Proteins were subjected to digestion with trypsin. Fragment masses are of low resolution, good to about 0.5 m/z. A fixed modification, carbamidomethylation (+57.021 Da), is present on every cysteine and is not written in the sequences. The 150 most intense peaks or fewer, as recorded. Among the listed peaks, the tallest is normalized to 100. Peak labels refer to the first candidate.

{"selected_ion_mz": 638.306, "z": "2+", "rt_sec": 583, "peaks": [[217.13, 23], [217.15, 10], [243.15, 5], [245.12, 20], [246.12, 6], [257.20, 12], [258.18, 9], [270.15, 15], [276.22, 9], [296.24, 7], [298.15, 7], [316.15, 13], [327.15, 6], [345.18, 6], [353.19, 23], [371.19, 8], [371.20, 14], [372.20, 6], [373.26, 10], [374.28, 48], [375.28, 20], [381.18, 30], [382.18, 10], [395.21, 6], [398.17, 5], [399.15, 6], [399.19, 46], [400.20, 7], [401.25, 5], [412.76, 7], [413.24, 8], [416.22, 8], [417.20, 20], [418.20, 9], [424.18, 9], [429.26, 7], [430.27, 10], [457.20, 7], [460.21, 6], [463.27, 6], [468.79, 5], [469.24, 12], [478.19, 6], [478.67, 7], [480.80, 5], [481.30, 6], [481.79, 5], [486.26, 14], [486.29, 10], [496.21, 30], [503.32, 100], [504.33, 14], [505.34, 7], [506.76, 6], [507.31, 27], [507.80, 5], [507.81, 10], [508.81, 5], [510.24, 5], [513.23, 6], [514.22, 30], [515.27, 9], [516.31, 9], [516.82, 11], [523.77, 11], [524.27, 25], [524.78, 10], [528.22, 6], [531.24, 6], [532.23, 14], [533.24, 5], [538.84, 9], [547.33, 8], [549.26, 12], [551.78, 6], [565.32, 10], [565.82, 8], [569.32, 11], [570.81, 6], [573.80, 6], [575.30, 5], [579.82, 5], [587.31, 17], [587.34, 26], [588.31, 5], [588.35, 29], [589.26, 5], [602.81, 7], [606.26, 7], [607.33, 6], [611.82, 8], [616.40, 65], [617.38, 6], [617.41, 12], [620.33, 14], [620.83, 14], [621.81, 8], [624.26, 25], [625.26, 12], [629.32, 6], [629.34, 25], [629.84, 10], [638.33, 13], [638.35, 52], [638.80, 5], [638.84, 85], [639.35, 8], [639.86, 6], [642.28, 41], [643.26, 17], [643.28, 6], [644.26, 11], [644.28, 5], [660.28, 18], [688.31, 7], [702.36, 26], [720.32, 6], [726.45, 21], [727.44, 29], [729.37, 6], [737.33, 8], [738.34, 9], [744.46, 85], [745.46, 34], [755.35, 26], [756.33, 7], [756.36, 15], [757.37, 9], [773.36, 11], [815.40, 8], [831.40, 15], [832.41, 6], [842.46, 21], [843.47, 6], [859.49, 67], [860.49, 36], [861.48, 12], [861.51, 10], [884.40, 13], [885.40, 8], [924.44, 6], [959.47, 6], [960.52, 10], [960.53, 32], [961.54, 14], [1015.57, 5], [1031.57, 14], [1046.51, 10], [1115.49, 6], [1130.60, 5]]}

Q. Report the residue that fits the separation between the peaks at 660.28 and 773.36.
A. The distance between the peaks is 113.08, which fits the residue mass of leucine or isoleucine (L/I), 113.08.

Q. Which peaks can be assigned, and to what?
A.
374.28 y3
503.32 y4
616.40 y5
744.46 y6
859.49 y7
430.27 y7(2+)
960.53 y8
1031.57 y9
245.12 b2
316.15 b3
417.20 b4
532.23 b5
660.28 b6
773.36 b7
257.20 y2-H2O
486.26 y4-NH3
726.45 y6-H2O
727.44 y6-NH3
842.46 y7-NH3
298.15 b3-H2O
399.19 b4-H2O
514.22 b5-H2O
642.28 b6-H2O
755.35 b7-H2O
884.40 b8-H2O
217.13 a2
629.34 parent-H2O(2+)
504.33 y4+i
515.27 b5-H2O+i
533.24 b5+i
617.38 y5+i
745.46 y6+i
843.47 y7-NH3+i
860.49 y7+i
961.54 y8+i

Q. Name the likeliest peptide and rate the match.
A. EDATDQIEVQK, probability 99%

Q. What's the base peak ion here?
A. At m/z 503.32: y4, corresponding to the last 4 residues (EVQK), charge 1+.

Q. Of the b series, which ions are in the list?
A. b2, b3, b4, b5, b6 and b7.